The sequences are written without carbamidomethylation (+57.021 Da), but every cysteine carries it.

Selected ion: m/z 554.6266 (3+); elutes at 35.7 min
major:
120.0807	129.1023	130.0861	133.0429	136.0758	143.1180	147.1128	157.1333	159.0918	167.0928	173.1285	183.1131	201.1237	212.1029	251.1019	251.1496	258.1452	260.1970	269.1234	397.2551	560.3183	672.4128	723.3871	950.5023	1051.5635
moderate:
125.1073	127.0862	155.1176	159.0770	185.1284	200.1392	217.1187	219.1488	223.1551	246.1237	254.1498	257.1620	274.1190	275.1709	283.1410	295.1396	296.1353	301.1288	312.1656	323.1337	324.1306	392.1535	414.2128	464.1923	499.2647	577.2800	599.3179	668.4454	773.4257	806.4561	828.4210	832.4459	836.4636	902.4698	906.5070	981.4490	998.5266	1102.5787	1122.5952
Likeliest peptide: LSAGPNATNLYYHLK (prob. 99%)
Mods: none | Molecular formula: C76H116N20O22 | Calculated mass: 1660.8573 Da | Observed mass: 1660.858 Da | Specificity: one end was not made by the enzyme
Peak assignments: 129.1023 y1-H2O, 130.0861 y1-NH3, 136.0758 imm. Y, 147.1128 y1, 159.0770 SA internal, 173.1285 a2, 183.1131 b2-H2O, 201.1237 b2, 212.1029 PN internal, 223.1551 HL-CO internal, 251.1496 HL internal, 254.1498 b3-H2O, 260.1970 y2, 269.1234 GPN internal, 283.1410 PNA internal, 301.1288 YH internal, 397.2551 y3, 414.2128 YHL internal, 464.1923 YYH internal, 560.3183 y4, 577.2800 LYYH internal, 723.3871 y5, 836.4636 y6, 950.5023 y7, 1051.5635 y8, 1122.5952 y9

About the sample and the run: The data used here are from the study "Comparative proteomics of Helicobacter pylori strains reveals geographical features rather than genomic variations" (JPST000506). Experimental condition: organism: Helicobacter pylori. Protein cleavage by trypsin.